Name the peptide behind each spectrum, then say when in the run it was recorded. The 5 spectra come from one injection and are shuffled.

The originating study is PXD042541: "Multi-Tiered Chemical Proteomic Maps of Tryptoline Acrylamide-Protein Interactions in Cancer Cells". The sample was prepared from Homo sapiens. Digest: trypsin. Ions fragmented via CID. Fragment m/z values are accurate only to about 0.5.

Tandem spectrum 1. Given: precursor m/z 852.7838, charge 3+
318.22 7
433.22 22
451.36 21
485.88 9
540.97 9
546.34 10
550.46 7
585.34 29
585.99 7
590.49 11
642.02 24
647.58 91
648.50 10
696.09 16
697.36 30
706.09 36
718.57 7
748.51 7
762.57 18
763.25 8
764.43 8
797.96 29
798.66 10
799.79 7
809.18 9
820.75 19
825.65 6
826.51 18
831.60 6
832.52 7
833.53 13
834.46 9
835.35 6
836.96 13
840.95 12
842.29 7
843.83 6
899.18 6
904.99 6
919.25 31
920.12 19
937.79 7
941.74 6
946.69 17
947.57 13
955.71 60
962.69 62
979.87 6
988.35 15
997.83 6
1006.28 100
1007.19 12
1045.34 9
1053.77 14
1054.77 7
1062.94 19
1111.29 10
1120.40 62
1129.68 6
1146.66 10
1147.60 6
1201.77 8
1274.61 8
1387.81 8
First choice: MWDLSSNQAIQIAQHDAPVK(tmtpro), 99%
Explained peaks: 318.22 is b(2)+; 433.22 is b(3)+; 451.36 is y(1)+; 485.88 is y(6)++; 546.34 is b(4)+; 550.46 is y(2)+; 585.34 is y(8)++; 642.02 is y(9)++ or y(15)+++; 647.58 is y(3)+; 648.50 is y(3)+ isotope; 706.09 is y(10)++; 718.57 is y(4)+; 762.57 is y(11)++; 797.96 is y(12)++; 809.18 is y(19)+++; 833.53 is y(5)+; 919.25 is y(14)++; 946.69 is b(17)-H2O++; 955.71 is b(17)++; 962.69 is y(15)++; 1006.28 is y(16)++; 1053.77 is b(19)++ or y(17)-H2O++; 1062.94 is y(17)++; 1111.29 is y(18)-H2O++; 1120.40 is y(18)++; 1146.66 is b(10)+; 1147.60 is b(10)+ isotope; 1274.61 is b(11)+; 1387.81 is b(12)+
Eluted at 90.0 min

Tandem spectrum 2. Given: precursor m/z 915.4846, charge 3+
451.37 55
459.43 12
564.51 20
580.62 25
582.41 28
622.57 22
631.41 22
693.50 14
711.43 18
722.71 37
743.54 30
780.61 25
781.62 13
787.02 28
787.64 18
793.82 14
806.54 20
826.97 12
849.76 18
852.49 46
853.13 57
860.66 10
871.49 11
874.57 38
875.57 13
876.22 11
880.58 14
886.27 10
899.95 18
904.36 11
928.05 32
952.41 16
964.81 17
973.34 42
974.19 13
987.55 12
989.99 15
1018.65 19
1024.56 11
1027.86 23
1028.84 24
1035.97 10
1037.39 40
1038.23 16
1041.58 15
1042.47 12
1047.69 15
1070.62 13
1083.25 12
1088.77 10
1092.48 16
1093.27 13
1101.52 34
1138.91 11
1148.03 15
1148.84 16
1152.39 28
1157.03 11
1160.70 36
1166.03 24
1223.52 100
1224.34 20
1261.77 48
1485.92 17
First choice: WLDEQQQIMESLNVLHSELK(tmtpro), 99%
Explained peaks: 451.37 is y(1)+; 459.43 is y(5)++; 564.51 is y(2)+; 622.57 is y(8)++; 693.50 is y(3)+; 722.71 is y(10)++; 780.61 is y(4)+; 781.62 is y(4)+ isotope; 787.02 is y(11)++; 852.49 is y(12)++; 973.34 is y(14)++; 1024.56 is b(8)-NH3+; 1037.39 is y(15)++; 1041.58 is b(8)+; 1042.47 is b(8)+ isotope; 1101.52 is y(16)++; 1148.03 is b(19)++; 1166.03 is y(17)++; 1223.52 is y(18)++
Eluted at 145.1 min

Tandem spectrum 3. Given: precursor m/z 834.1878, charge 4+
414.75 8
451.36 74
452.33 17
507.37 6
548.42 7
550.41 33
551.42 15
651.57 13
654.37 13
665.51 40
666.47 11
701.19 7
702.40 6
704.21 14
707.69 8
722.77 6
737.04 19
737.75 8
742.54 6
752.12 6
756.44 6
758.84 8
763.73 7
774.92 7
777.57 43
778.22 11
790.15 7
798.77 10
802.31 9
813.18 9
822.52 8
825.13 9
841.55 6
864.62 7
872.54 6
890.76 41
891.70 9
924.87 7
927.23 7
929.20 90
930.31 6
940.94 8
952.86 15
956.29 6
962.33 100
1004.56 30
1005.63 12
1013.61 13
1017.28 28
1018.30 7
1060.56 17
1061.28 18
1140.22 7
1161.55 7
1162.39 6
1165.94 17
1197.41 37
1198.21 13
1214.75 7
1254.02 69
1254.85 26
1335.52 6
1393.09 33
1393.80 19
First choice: NHVLETFYPISPIIDLHEC(cam)NIYDVK(tmtpro), 99%
Explained peaks: 414.75 is y(4)++; 451.36 is y(1)+; 452.33 is y(1)+ isotope; 550.41 is y(2)+; 651.57 is b(11)++; 665.51 is y(3)+; 666.47 is y(3)+ isotope; 707.69 is y(15)+++; 756.44 is b(13)++; 777.57 is y(17)+++; 798.77 is b(20)+++; 813.18 is b(14)++; 841.55 is b(7)+; 890.76 is b(22)+++; 927.23 is b(16)++; 929.20 is b(23)+++; 1004.56 is b(8)+; 1005.63 is b(8)+ isotope; 1017.28 is y(14)++; 1140.22 is b(19)++; 1165.94 is y(17)++; 1197.41 is b(20)++; 1214.75 is b(10)+; 1254.02 is b(21)++; 1335.52 is b(22)++; 1393.09 is b(23)++
Eluted at 130.0 min

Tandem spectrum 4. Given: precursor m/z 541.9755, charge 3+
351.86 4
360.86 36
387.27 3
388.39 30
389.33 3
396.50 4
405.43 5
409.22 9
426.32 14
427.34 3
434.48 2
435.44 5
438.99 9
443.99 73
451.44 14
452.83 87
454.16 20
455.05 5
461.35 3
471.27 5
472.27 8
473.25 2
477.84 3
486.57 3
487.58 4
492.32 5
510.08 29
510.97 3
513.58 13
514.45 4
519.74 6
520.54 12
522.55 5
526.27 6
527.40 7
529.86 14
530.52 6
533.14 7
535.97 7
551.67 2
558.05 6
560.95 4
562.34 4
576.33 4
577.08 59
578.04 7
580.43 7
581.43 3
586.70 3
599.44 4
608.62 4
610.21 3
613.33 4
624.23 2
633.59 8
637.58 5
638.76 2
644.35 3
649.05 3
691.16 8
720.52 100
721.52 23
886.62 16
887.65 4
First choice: ENDIK(tmtpro)PLTSFR, 99%
Explained peaks: 360.86 is y(6)++; 409.22 is y(3)+; 443.99 is b(5)-H2O++; 452.83 is b(5)++; 454.16 is b(4)-H2O+; 455.05 is b(4)-H2O+ isotope; 472.27 is b(4)+; 473.25 is b(4)+ isotope; 510.08 is y(4)+; 510.97 is y(4)+ isotope; 577.08 is y(7)++; 633.59 is y(8)++; 691.16 is y(9)++; 720.52 is y(6)+; 721.52 is y(6)+ isotope; 886.62 is b(5)-H2O+; 887.65 is b(5)-H2O+ isotope
Eluted at 39.5 min

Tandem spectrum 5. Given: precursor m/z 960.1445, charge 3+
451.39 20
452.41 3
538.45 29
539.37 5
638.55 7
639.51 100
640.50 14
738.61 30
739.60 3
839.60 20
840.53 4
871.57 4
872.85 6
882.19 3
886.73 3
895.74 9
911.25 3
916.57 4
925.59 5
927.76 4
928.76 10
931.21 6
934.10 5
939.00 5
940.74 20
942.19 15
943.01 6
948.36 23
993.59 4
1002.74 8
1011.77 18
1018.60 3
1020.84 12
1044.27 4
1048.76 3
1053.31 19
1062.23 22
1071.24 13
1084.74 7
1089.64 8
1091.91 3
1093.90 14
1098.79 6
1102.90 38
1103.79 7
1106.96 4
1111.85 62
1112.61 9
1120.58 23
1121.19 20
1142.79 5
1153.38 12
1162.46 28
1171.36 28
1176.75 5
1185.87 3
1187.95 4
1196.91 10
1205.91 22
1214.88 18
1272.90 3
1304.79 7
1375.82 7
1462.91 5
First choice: VEHSPFSSFASQASGSSSSATTVTSK(tmtpro), 99%
Explained peaks: 451.39 is y(1)+; 452.41 is y(1)+ isotope; 538.45 is y(2)+; 539.37 is y(2)+ isotope; 639.51 is y(3)+; 640.50 is y(3)+ isotope; 738.61 is y(4)+; 739.60 is y(4)+ isotope; 839.60 is y(5)+; 840.53 is y(5)+ isotope; 871.57 is b(8)+; 895.74 is y(16)++; 925.59 is b(19)-H2O++; 931.21 is y(17)++; 940.74 is y(6)+; 993.59 is y(7)-H2O+; 1011.77 is y(7)+; 1018.60 is b(9)+; 1020.84 is b(21)++; 1062.23 is b(22)-H2O++; 1071.24 is b(22)++; 1089.64 is b(10)+; 1098.79 is y(8)+; 1111.85 is b(23)-H2O++; 1120.58 is b(23)++; 1171.36 is b(24)++; 1176.75 is b(11)+; 1185.87 is y(9)+; 1214.88 is b(25)++; 1272.90 is y(10)+; 1304.79 is b(12)+; 1375.82 is b(13)+
Eluted at 45.9 min